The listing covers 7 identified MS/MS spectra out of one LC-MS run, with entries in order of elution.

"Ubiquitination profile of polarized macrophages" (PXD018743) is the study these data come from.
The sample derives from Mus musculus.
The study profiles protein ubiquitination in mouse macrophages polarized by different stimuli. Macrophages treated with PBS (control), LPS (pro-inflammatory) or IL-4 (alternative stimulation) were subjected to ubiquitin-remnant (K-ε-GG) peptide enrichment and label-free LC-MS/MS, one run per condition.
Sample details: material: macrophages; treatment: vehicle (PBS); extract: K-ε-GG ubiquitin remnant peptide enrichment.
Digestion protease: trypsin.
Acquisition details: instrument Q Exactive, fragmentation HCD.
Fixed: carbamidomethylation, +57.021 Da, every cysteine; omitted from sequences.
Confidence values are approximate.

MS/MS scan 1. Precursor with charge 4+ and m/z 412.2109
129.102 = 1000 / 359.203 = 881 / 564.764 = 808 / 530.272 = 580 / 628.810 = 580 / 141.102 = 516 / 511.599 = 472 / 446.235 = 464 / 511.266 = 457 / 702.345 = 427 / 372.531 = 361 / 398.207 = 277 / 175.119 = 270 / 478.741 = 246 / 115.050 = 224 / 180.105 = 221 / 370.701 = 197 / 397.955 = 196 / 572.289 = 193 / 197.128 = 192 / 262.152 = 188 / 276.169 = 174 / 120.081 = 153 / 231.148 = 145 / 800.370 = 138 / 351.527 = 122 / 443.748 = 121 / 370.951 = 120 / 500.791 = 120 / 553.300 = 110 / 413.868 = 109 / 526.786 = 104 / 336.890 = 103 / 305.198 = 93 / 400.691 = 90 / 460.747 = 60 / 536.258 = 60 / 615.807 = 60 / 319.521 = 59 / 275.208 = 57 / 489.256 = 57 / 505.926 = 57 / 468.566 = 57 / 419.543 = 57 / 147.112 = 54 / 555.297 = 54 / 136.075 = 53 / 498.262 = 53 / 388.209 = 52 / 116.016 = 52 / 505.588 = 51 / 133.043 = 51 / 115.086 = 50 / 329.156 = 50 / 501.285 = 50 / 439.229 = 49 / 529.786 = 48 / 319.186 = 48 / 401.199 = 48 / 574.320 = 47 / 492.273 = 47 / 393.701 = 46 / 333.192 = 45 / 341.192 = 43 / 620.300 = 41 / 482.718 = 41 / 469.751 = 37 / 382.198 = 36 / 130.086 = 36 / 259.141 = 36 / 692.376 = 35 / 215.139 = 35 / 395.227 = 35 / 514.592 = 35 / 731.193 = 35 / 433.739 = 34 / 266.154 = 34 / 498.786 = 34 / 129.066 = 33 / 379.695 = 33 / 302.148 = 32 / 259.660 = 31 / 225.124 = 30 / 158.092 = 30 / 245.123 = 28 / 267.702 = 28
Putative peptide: KFK(+114.04)GDRPPCSPSR
Match confidence: 0.85
Other candidates: K(+114.04)FKGDRPPCSPSR, 0.15
Elemental formula: C69H112N24O21S; Backbone bonds with an ion: 9 of 12; Taxon: Mus musculus; Residues whose order the peaks leave open: K1-F2, P7-C9
Peak labels (best match): 175.12 [y1]; 262.15 [y2]; 359.20 [y3]; 180.11 [y3++]; 446.24 [y4]; 800.37 [y7]; 400.69 [y7++]; 478.74 [y8++]; 536.26 [y9++]; 564.76 [y10++]; 276.17 [b2]; 259.66 [b3++]; 158.09 [y1-NH3]; 245.12 [y2-NH3]; 341.19 [y3-H2O]; 259.14 [b2-NH3]; 501.29 [b3-NH3]; 329.16 [internal GDR]; 120.08 [imm(F)]; 133.04 [imm(C(cam))]

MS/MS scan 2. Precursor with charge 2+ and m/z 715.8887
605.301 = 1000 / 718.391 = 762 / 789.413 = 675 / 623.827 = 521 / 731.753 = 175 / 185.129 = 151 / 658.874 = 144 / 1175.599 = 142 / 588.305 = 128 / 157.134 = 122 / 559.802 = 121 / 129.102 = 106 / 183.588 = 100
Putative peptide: LAAGSK(+114.04)ALGSAQSR
Match confidence: 0.90
Elemental formula: C58H103N21O21; Backbone bonds with an ion: 6 of 13; Taxon: Mus musculus; Residues whose order the peaks leave open: L1-A2, S5-K6, G9-R14
Peak labels: 605.30 [y6]; 718.39 [y7]; 789.41 [y8]; 559.80 [y10++]; 1175.60 [y11]; 588.31 [y11++]; 623.83 [y12++]; 185.13 [b2]; 157.13 [a2]

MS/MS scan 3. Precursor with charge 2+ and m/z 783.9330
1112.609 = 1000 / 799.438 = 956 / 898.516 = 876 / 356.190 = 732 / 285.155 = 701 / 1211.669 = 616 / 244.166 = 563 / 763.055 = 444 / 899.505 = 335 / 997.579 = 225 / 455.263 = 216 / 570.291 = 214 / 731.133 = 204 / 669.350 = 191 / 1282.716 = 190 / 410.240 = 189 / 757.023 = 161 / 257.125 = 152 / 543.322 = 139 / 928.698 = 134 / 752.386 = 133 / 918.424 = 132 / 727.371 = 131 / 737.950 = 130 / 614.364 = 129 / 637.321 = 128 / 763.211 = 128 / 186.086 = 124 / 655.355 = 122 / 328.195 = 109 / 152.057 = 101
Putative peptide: VGQAVDVVGQAGK(+114.04)PK
Match confidence: 0.99
Elemental formula: C67H115N21O22; Backbone bonds with an ion: 9 of 14; Taxon: Mus musculus; Residues whose order the peaks leave open: V1-Q3, G9-Q10, G12-K13, P14-K15
Peak labels: 244.17 [y2]; 543.32 [y4]; 614.36 [y5]; 799.44 [y7]; 898.52 [y8]; 997.58 [y9]; 1112.61 [y10]; 1211.67 [y11]; 1282.72 [y12]; 285.16 [b3]; 356.19 [b4]; 455.26 [b5]; 570.29 [b6]; 669.35 [b7]; 328.20 [a4]; 186.09 [internal GQ]; 257.13 [internal GQA]

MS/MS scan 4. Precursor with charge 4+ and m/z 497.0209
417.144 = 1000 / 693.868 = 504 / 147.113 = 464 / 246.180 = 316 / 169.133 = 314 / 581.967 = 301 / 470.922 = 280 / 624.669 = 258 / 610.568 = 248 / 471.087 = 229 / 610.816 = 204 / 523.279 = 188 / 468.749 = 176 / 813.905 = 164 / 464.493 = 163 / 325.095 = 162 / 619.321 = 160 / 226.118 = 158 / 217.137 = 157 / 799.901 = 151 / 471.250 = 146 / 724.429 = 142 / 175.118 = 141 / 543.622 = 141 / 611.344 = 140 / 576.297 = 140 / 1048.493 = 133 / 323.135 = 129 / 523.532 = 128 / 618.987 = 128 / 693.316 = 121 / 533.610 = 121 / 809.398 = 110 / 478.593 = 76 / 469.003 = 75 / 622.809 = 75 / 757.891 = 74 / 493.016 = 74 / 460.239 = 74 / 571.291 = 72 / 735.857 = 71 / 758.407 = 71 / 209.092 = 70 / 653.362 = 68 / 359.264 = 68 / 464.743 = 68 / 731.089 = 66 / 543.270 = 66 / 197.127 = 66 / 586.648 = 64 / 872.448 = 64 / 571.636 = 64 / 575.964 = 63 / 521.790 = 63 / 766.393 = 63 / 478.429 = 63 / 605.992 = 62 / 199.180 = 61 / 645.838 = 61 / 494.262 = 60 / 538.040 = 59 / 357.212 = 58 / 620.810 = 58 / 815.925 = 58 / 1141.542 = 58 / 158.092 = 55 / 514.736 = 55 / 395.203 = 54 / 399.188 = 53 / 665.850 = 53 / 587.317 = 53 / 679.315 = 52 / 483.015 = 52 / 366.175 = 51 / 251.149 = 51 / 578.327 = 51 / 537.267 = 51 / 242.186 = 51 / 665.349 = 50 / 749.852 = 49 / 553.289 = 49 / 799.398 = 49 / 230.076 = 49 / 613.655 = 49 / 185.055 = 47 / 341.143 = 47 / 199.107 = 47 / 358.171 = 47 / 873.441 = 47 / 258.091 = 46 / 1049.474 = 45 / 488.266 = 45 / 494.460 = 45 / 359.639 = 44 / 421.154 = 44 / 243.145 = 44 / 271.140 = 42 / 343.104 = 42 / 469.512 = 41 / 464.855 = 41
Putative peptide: LKDNKPCYK(+114.04)LDHIVK
Match confidence: 0.95
Elemental formula: C88H145N25O25S; Backbone bonds with an ion: 10 of 14; Taxon: Mus musculus; Residues whose order the peaks leave open: P6-K9, D11-H12
Peak labels: 147.11 [y1]; 246.18 [y2]; 359.26 [y3]; 611.34 [y5]; 724.43 [y6]; 693.87 [y10++]; 543.62 [y12+++]; 872.45 [y13++]; 581.97 [y13+++]; 624.67 [y14+++]; 468.75 [y14++++]; 242.19 [b2]; 357.21 [b3]; 471.25 [b4]; 813.91 [b12++]; 613.66 [b14+++]; 622.81 [b9-NH3++]; 358.17 [internal KDN]; 366.18 [internal LDH]; 421.15 [internal PCY]; 469.00 [y14++++ iso1]

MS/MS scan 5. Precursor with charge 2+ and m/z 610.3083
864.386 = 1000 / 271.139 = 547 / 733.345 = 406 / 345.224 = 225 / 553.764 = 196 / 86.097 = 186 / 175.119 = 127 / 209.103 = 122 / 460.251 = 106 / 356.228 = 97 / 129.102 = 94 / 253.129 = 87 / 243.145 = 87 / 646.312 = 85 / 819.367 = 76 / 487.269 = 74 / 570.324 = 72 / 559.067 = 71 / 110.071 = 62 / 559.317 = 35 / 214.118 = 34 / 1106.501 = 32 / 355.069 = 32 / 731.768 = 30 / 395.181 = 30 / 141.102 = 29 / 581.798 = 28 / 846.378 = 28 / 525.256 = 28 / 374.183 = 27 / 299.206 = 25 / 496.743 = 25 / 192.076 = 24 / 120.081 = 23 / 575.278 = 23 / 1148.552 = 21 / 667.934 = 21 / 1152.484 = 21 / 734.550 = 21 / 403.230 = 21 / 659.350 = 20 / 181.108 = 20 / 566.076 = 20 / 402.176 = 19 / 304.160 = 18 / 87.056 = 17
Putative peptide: LK(+114.04)MSADDGIR
Match confidence: 0.99
Elemental formula: C49H86N16O18S; Backbone bonds with an ion: 8 of 9; Taxon: Mus musculus; Residues whose order the peaks leave open: G8-I9
Peak labels: 175.12 [y1]; 345.22 [y3]; 460.25 [y4]; 575.28 [y5]; 646.31 [y6]; 733.35 [y7]; 864.39 [y8]; 553.76 [y9++]; 356.23 [b2]; 487.27 [b3]; 846.38 [y8-H2O]; 374.18 [internal K(+114.04)M]; 86.10 [imm(L/I)]

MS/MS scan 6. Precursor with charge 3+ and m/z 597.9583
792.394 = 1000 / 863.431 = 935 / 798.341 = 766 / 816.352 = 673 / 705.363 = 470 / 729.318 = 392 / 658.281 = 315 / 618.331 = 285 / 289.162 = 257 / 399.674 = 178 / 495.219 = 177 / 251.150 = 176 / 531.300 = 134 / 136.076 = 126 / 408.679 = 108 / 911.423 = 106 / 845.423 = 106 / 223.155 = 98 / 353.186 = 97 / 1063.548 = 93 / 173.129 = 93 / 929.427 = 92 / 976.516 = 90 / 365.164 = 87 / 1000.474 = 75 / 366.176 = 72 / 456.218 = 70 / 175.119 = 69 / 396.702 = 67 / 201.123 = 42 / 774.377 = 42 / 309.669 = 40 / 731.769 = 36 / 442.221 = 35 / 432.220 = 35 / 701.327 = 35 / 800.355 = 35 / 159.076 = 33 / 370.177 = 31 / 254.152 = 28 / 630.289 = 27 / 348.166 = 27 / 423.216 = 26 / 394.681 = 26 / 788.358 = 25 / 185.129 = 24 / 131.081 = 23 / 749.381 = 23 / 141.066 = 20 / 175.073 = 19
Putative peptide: HLDEYASIASSSK(+114.04)GGR
Match confidence: 0.99
Elemental formula: C74H118N24O28; Backbone bonds with an ion: 13 of 15; Taxon: Mus musculus; Residues whose order the peaks leave open: H1-L2
Peak labels: 175.12 [y1]; 289.16 [y3]; 531.30 [y4]; 618.33 [y5]; 309.67 [y5++]; 705.36 [y6]; 353.19 [y6++]; 792.39 [y7]; 396.70 [y7++]; 863.43 [y8]; 432.22 [y8++]; 976.52 [y9]; 1063.55 [y10]; 251.15 [b2]; 366.18 [b3]; 495.22 [b4]; 658.28 [b5]; 729.32 [b6]; 365.16 [b6++]; 816.35 [b7]; 408.68 [b7++]; 929.43 [b8]; 1000.47 [b9]; 774.38 [y7-H2O]; 845.42 [y8-H2O]; 423.22 [y8-H2O++]; 348.17 [b3-H2O]; 798.34 [b7-H2O]; 399.67 [b7-H2O++]; 911.42 [b8-H2O]; 456.22 [b8-H2O++]; 223.16 [a2]; 630.29 [a5]; 701.33 [a6]; 788.36 [a7]; 131.08 [internal AS-CO]; 141.07 [internal AS-H2O]; 159.08 [internal AS]; 173.13 [internal SI-CO]; 175.07 [internal SS]; 185.13 [internal IA]; 201.12 [internal SI]; 136.08 [imm(Y)]

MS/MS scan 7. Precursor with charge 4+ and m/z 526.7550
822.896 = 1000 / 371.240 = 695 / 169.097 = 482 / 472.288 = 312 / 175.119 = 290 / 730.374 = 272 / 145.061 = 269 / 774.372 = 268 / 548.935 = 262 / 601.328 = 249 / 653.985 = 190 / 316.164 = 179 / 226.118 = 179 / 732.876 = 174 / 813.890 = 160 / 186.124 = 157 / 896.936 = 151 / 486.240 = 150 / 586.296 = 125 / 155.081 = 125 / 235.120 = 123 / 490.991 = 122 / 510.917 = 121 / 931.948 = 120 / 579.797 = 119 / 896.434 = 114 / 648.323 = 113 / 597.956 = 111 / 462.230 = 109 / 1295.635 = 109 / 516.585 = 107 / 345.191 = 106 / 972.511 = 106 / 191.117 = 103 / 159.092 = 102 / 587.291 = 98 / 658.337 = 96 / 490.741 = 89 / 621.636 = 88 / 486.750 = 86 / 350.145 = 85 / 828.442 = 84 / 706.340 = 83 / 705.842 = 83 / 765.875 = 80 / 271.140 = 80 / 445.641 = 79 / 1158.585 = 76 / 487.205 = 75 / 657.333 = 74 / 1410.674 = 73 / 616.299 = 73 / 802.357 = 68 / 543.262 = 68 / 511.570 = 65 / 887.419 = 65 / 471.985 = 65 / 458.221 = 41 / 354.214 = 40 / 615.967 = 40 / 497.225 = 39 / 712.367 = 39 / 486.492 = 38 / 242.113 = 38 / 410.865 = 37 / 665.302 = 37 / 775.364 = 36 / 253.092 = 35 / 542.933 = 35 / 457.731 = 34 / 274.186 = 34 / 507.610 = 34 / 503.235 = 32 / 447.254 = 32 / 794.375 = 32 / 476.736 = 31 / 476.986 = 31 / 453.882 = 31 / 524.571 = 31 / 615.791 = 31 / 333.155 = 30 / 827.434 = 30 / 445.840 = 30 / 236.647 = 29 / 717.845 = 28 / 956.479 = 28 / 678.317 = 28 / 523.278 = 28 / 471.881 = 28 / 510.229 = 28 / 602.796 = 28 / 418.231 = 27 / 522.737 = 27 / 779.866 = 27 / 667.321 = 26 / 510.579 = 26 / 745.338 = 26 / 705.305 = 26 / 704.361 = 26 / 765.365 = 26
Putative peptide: SGPAFPHDHWK(+114.04)EETPVR
Match confidence: 0.99
Elemental formula: C94H134N28O28; Backbone bonds with an ion: 15 of 16; Taxon: Mus musculus; Residues whose order the peaks leave open: S1-G2
Peak labels: 175.12 [y1]; 274.19 [y2]; 371.24 [y3]; 186.12 [y3++]; 472.29 [y4]; 236.65 [y4++]; 601.33 [y5]; 730.37 [y6]; 972.51 [y7]; 1158.59 [y8]; 579.80 [y8++]; 1295.64 [y9]; 648.32 [y9++]; 1410.67 [y10]; 705.84 [y10++]; 774.37 [y11++]; 516.59 [y11+++]; 822.90 [y12++]; 548.94 [y12+++]; 896.43 [y13++]; 597.96 [y13+++]; 931.95 [y14++]; 621.64 [y14+++]; 653.99 [y15+++]; 490.74 [y15++++]; 145.06 [b2]; 242.11 [b3]; 354.21 [y3-NH3]; 712.37 [y6-H2O]; 765.37 [y11-H2O++]; 813.89 [y12-H2O++]; 887.42 [y13-H2O++]; 155.08 [internal GP]; 169.10 [internal PA]; 226.12 [internal GPA]; 235.12 [internal PH]; 253.09 [internal HD]; 316.16 [internal PAF]; 350.15 [internal PHD]; 487.21 [internal PHDH]; 665.30 [internal PAFPHD]; 159.09 [imm(W)]; 490.99 [y15++++ iso1]; 706.34 [y10++ iso1]; 896.94 [y13++ iso1]